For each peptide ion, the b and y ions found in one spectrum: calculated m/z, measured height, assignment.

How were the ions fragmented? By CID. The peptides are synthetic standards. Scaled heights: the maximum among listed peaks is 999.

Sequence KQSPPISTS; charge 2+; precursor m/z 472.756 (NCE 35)
(207.098, 131) = y2,
(257.161, 105) = b2,
(294.130, 263) = y3,
(326.195, 79) = b6(2+),
(344.193, 315) = b3,
(369.711, 26) = b7(2+),
(407.214, 79) = y4,
(420.235, 289) = b8(2+),
(441.246, 237) = b4,
(504.266, 79) = y5,
(538.298, 53) = b5,
(601.319, 447) = y6,
(651.382, 999) = b6,
(688.351, 105) = y7,
(738.414, 263) = b7,
(816.410, 79) = y8,
(839.462, 79) = b8

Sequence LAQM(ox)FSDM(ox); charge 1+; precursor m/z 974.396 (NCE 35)
(313.187, 20) = b3,
(368.112, 30) = y3,
(460.222, 210) = b4,
(515.181, 180) = y4,
(607.291, 500) = b5,
(662.216, 380) = y5,
(694.323, 180) = b6,
(790.275, 450) = y6,
(809.350, 999) = b7,
(861.312, 50) = y7

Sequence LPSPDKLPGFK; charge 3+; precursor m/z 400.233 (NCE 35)
(211.144, 90) = b2,
(224.631, 70) = y4(2+),
(281.173, 40) = y5(2+),
(298.176, 10) = b3,
(319.679, 20) = b6(2+),
(345.221, 30) = y6(2+),
(351.203, 20) = y3,
(376.221, 60) = b7(2+),
(448.255, 160) = y4,
(451.261, 60) = y8(2+),
(494.777, 220) = y9(2+),
(510.256, 20) = b5,
(526.792, 20) = b10(2+),
(543.303, 999) = y10(2+),
(561.340, 20) = y5,
(638.351, 40) = b6

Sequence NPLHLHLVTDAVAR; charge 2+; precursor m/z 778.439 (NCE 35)
(325.187, 52) = b3,
(416.262, 337) = y4,
(462.246, 130) = b4,
(491.277, 78) = y9(2+),
(531.289, 65) = y5,
(547.819, 52) = y10(2+),
(570.812, 13) = b10(2+),
(575.330, 208) = b5,
(606.330, 39) = b11(2+),
(616.349, 895) = y11(2+),
(632.336, 169) = y6,
(655.864, 52) = b12(2+),
(672.891, 584) = y12(2+),
(691.383, 13) = b13(2+),
(712.389, 208) = b6,
(721.417, 467) = y13(2+),
(731.405, 311) = y7,
(825.473, 156) = b7,
(844.489, 337) = y8,
(924.541, 130) = b8,
(981.548, 999) = y9,
(1025.589, 26) = b9,
(1094.632, 558) = y10,
(1140.616, 246) = b10,
(1211.653, 26) = b11,
(1231.691, 428) = y11,
(1310.722, 26) = b12,
(1344.775, 26) = y12,
(1381.759, 52) = b13

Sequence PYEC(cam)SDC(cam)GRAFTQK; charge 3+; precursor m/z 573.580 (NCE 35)
(261.123, 90) = b2,
(262.147, 20) = y4(2+),
(376.219, 20) = y3,
(390.166, 70) = b3,
(484.243, 370) = y8(2+),
(523.287, 20) = y4,
(541.756, 70) = y9(2+),
(550.197, 50) = b4,
(563.208, 30) = b9(2+),
(585.272, 70) = y10(2+),
(594.325, 20) = y5,
(598.727, 30) = b10(2+),
(665.287, 350) = y11(2+),
(672.261, 20) = b11(2+),
(722.785, 40) = b12(2+),
(729.809, 999) = y12(2+),
(752.256, 110) = b6,
(786.814, 70) = b13(2+),
(807.447, 10) = y7,
(811.340, 619) = y13(2+),
(967.478, 30) = y8

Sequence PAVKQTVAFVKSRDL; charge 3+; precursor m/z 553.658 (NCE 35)
(169.097, 110) = b2,
(268.166, 123) = b3,
(309.682, 68) = y5(2+),
(359.216, 82) = y6(2+),
(396.261, 55) = b4,
(398.240, 55) = b8(2+),
(403.230, 68) = y3,
(432.751, 192) = y7(2+),
(468.269, 192) = y8(2+),
(471.774, 192) = b9(2+),
(490.262, 506) = y4,
(517.803, 82) = y9(2+),
(521.308, 438) = b10(2+),
(524.319, 41) = b5,
(568.327, 110) = y10(2+),
(585.356, 41) = b11(2+),
(618.357, 630) = y5,
(625.367, 41) = b6,
(628.872, 41) = b12(2+),
(632.356, 561) = y11(2+),
(696.404, 848) = y12(2+),
(706.922, 41) = b13(2+),
(717.425, 287) = y6,
(724.435, 96) = b7,
(745.938, 999) = y13(2+),
(764.436, 82) = b14(2+),
(781.457, 329) = y14(2+),
(795.472, 137) = b8,
(864.494, 178) = y7,
(935.531, 164) = y8,
(942.541, 110) = b9,
(1034.599, 14) = y9,
(1041.609, 96) = b10,
(1135.647, 27) = y10

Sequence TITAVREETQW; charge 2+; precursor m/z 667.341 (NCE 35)
(205.097, 130) = y1,
(215.139, 70) = b2,
(316.187, 160) = b3,
(333.156, 120) = y2,
(387.224, 50) = b4,
(434.203, 240) = y3,
(450.743, 20) = b8(2+),
(486.292, 70) = b5,
(501.267, 60) = b9(2+),
(509.751, 60) = y8(2+),
(560.275, 370) = y9(2+),
(563.246, 40) = y4,
(565.296, 549) = b10(2+),
(616.817, 20) = y10(2+),
(642.393, 160) = b6,
(692.289, 80) = y5,
(771.436, 90) = b7,
(848.390, 330) = y6,
(900.479, 669) = b8,
(947.458, 160) = y7,
(1001.526, 470) = b9,
(1018.495, 120) = y8,
(1119.543, 579) = y9,
(1129.585, 999) = b10

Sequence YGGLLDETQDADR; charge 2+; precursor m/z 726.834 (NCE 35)
(221.092, 50) = b2,
(278.114, 140) = b3,
(290.146, 30) = y2,
(361.183, 80) = y3,
(391.198, 140) = b4,
(475.197, 10) = y8(2+),
(476.210, 350) = y4,
(504.282, 190) = b5,
(531.739, 30) = y9(2+),
(588.281, 70) = y10(2+),
(604.269, 170) = y5,
(616.791, 120) = y11(2+),
(619.309, 160) = b6,
(645.302, 50) = y12(2+),
(705.316, 430) = y6,
(748.351, 70) = b7,
(834.359, 320) = y7,
(849.399, 50) = b8,
(949.386, 999) = y8,
(977.457, 60) = b9,
(1062.470, 709) = y9,
(1092.484, 80) = b10,
(1163.521, 30) = b11,
(1175.554, 30) = y10,
(1232.575, 20) = y11,
(1278.548, 90) = b12,
(1289.597, 20) = y12

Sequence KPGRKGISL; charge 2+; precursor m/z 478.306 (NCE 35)
(219.134, 50) = y2,
(226.155, 60) = b2,
(283.176, 10) = b3,
(284.190, 10) = b5(2+),
(337.221, 20) = y6(2+),
(365.732, 30) = y7(2+),
(369.243, 160) = b7(2+),
(389.239, 20) = y4,
(412.759, 310) = b8(2+),
(414.259, 999) = y8(2+),
(439.278, 40) = b4,
(517.334, 20) = y5,
(567.373, 50) = b5,
(673.436, 10) = y6,
(730.457, 190) = y7,
(737.478, 50) = b7,
(827.510, 509) = y8

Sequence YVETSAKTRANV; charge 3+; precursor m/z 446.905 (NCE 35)
(263.139, 60) = b2,
(423.743, 10) = y8(2+),
(474.267, 60) = y9(2+),
(538.788, 999) = y10(2+),
(588.323, 90) = y11(2+)

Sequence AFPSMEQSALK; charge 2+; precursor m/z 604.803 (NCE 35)
(219.113, 20) = b2,
(495.750, 999) = y9(2+),
(675.367, 10) = y6,
(893.440, 10) = y8,
(990.492, 100) = y9

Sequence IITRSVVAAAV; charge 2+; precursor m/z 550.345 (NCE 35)
(189.123, 70) = y2,
(227.175, 10) = b2,
(260.160, 30) = y3,
(331.198, 60) = y4,
(385.250, 30) = b7(2+),
(420.769, 30) = b8(2+),
(430.266, 30) = y5,
(456.287, 320) = b9(2+),
(484.324, 30) = b4,
(491.806, 999) = b10(2+),
(493.803, 20) = y10(2+),
(529.334, 20) = y6,
(670.425, 60) = b6,
(769.493, 160) = b7,
(840.530, 130) = b8,
(873.515, 40) = y9,
(911.567, 290) = b9,
(982.604, 60) = b10

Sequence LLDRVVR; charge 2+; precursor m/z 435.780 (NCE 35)
(175.119, 360) = y1,
(227.175, 100) = b2,
(265.182, 999) = y4(2+),
(274.187, 50) = y2,
(322.696, 70) = y5(2+),
(342.202, 10) = b3,
(348.724, 170) = b6(2+),
(373.256, 799) = y3,
(379.238, 60) = y6(2+),
(498.303, 420) = b4,
(597.372, 100) = b5,
(644.384, 50) = y5,
(696.440, 519) = b6

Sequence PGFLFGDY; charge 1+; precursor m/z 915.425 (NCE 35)
(302.150, 150) = b3,
(415.234, 190) = b4,
(501.198, 70) = y4,
(562.302, 390) = b5,
(614.282, 60) = y5,
(619.324, 160) = b6,
(734.351, 999) = b7,
(761.350, 40) = y6